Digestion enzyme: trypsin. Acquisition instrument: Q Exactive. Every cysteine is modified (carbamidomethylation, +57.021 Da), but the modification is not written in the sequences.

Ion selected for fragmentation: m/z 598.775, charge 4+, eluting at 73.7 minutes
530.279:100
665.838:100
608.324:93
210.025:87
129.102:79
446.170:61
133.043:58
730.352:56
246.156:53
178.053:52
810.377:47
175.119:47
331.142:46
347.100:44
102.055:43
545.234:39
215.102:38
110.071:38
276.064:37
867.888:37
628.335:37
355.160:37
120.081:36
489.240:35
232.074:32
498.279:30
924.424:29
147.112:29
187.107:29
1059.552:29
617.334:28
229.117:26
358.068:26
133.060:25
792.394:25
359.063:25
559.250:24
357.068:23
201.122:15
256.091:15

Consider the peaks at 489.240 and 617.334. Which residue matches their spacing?
Gap of 128.094 observed, consistent with residue mass 128.095 for lysine (K).

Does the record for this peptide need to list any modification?
No.

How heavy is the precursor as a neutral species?
2391.071 Da, where the mass equals 4 times (m/z − 1.00728).

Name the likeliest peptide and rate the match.
- VDCAVLDCEDGVAENKKNEAR	0.99

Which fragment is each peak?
[(530.279, "y9++"), (665.838, "y12++"), (608.324, "y11++"), (446.170, "b4"), (133.043, "C(cam) immonium"), (730.352, "y13++"), (246.156, "y2"), (810.377, "y14++"), (175.119, "y1"), (331.142, "internal CAV"), (347.100, "internal DCA"), (102.055, "E immonium"), (545.234, "b5"), (215.102, "b2"), (276.064, "internal DC"), (867.888, "y15++"), (489.240, "y4"), (232.074, "internal CA"), (924.424, "y16++"), (187.107, "a2"), (1059.552, "y9"), (617.334, "y5"), (229.117, "internal LD"), (201.122, "internal LD-CO")]

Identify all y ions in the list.
y1, y2, y4, y5, y9, y11, y12, y13, y14, y15 and y16.